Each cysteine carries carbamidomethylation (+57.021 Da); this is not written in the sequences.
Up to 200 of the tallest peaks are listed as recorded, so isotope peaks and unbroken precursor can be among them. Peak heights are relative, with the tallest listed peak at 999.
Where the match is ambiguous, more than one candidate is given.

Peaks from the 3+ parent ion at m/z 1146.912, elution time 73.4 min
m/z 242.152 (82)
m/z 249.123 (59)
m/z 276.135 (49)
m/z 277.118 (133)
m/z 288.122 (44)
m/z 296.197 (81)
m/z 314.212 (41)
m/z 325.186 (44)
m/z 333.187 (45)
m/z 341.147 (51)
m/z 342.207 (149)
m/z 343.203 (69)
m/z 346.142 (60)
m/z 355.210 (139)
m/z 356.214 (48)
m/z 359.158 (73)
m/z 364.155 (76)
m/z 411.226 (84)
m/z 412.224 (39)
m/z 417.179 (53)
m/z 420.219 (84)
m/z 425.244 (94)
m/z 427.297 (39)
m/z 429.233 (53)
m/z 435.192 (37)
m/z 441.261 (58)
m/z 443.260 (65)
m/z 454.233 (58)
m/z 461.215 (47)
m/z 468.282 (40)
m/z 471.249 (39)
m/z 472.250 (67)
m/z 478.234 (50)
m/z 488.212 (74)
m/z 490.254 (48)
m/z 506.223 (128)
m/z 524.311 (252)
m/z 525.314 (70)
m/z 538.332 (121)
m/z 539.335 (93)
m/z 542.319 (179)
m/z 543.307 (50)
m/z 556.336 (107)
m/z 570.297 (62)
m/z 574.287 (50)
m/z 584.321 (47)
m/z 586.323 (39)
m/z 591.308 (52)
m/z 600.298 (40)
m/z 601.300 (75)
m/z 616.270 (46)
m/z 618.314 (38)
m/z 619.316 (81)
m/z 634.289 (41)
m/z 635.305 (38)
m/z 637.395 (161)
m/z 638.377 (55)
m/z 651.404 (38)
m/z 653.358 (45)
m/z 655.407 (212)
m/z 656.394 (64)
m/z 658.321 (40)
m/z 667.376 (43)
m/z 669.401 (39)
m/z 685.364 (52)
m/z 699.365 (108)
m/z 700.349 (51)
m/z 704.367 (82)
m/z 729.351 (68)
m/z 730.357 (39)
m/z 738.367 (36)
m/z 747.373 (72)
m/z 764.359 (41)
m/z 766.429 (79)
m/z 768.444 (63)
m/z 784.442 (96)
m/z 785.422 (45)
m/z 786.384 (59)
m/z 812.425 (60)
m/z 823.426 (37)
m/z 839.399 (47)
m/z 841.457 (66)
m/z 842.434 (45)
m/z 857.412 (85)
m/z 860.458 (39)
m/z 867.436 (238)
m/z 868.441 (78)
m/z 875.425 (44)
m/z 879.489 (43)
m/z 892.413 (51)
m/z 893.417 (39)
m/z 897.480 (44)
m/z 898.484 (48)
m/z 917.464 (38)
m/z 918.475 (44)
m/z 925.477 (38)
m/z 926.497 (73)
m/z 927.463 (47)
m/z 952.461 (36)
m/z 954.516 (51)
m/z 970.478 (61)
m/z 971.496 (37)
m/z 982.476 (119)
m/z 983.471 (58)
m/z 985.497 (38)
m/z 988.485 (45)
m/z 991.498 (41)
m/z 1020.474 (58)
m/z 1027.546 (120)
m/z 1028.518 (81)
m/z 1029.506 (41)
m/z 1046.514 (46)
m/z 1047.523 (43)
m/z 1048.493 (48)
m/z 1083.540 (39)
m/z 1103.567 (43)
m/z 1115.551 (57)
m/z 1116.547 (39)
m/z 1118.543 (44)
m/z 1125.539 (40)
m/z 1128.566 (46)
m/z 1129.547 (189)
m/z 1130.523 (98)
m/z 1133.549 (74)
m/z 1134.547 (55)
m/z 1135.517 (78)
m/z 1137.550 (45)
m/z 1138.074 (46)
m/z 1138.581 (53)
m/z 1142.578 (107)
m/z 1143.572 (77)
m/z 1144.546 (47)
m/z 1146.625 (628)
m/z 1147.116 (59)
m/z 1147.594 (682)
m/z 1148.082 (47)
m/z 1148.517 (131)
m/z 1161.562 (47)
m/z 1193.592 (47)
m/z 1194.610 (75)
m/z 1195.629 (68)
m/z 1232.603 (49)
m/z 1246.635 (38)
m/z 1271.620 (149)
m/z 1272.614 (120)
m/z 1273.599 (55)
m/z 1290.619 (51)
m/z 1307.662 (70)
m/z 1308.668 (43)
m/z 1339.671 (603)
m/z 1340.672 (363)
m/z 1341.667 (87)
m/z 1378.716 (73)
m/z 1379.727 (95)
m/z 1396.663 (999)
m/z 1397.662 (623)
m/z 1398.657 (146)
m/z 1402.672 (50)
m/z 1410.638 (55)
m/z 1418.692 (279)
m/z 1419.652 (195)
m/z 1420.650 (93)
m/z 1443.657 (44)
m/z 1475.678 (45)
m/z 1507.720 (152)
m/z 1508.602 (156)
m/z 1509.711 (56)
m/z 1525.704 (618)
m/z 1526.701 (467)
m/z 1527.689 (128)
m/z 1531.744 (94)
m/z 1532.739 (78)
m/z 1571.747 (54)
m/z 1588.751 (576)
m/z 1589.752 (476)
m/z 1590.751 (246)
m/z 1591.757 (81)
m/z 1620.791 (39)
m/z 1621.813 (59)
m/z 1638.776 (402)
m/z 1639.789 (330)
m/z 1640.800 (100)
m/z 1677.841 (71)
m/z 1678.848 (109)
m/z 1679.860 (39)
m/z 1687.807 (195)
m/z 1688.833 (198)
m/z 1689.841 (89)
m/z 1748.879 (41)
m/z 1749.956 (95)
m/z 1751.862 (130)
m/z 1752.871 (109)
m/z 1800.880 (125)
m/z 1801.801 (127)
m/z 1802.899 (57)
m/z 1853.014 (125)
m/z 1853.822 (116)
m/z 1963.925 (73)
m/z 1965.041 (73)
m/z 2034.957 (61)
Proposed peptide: FQ[Deamidated]SAAIGALQEASEAYLVGLFEDTNLCAIHAK, 0.98
Modifications: deamidation on Q2
Elemental formula: C153H236N38O50S
Explained intensity: 20%
Bonds covered: 18 of 31
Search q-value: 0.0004
Observed mass: 3437.714 Da
Stretches of unproven order: F1-Q2, G7-A8, Q10-E11, A12-Y16, V18-G19, N25-L26, C27-I29, H30-K32
Ions assigned:
  242.152 internal AIG
  249.123 a2
  277.118 b2
  288.122 internal Q[Deamidated]SA
  343.203 internal SAAI
  346.142 b3-H2O
  355.210 y3
  356.214 y3 13C
  359.158 internal Q[Deamidated]SAA
  364.155 b3
  417.179 b4-H2O
  435.192 b4
  478.234 a5
  488.212 b5-H2O
  506.223 b5
  601.300 b6-H2O
  619.316 b6
  658.321 b7-H2O
  699.365 y6
  729.351 b8-H2O
  730.357 b8-H2O 13C
  747.373 b8
  786.384 y14-NH3++
  842.434 b9-H2O
  860.458 b9
  926.497 y8
  971.496 b10-NH3
  1027.546 y9
  1125.539 y10-NH3
  1142.578 y10
  1143.572 y10 13C
  1161.562 y21++
  1271.620 y11
  1272.614 y11 13C
  1418.692 y12
  1531.744 y13
  1532.739 y13 13C
  1571.747 y14-NH3
  1620.791 b16-H2O
  1638.776 b16
  1639.789 b16 13C
  1640.800 b16 13C2
  1751.862 b17
  1752.871 b17 13C

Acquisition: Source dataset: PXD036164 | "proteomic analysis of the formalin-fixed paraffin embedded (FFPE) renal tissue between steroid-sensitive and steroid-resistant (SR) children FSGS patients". Source organism: Homo sapiens. Conditions of this sample: material: kidney biopsy, formalin-fixed paraffin-embedded; clinical group: focal segmental glomerulosclerosis (children). Proteins were cut into peptides with trypsin. The mass spectrometer used was Q Exactive HF, with HCD as the fragmentation method.